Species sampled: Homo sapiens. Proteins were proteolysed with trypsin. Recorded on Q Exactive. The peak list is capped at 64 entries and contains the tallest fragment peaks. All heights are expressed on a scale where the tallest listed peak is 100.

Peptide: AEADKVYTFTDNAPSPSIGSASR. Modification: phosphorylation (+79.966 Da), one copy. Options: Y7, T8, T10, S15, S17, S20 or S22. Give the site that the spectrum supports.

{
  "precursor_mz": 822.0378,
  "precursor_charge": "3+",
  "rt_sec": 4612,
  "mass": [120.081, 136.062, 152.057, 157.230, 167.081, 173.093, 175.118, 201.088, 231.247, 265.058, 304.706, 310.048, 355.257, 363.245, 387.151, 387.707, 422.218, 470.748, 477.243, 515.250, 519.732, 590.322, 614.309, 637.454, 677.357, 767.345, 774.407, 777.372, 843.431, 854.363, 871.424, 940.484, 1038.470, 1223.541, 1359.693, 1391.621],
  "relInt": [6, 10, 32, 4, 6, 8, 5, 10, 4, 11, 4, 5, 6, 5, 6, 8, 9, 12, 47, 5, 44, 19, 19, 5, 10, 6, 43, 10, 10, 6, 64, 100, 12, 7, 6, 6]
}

The site of modification is S15; the peptide is AEADKVYTFTDNAPS[+79.9663]PSIGSASR. Ion evidence (y8^2 at 387.707, y7 at 677.357 and y8 at 774.407) fits S15, not S17. The evidence from y10^2 at 519.732 and y10 at 1038.470 fits S15 and not T10. The signal assigned to y5 at 477.243, y6 at 590.322 and y8 at 774.407 is compatible with S15 and not with S20.

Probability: 99%
Ions assigned: 940.48 is y10-H3PO4; 477.24 is y5; 519.73 is y10^2; 774.41 is y8; 614.31 is b6; 590.32 is y6; 1038.47 is y10; 470.75 is y10-H3PO4^2; 265.06 is internal PS[+79.9663]; 677.36 is y7; 843.43 is y9-H3PO4; 777.37 is b7; 201.09 is b2; 422.22 is y9-H3PO4^2; 173.09 is a2; 387.71 is y8^2; 1223.54 is y12; 387.15 is b4; 120.08 is immonium F; 515.25 is b5; 175.12 is y1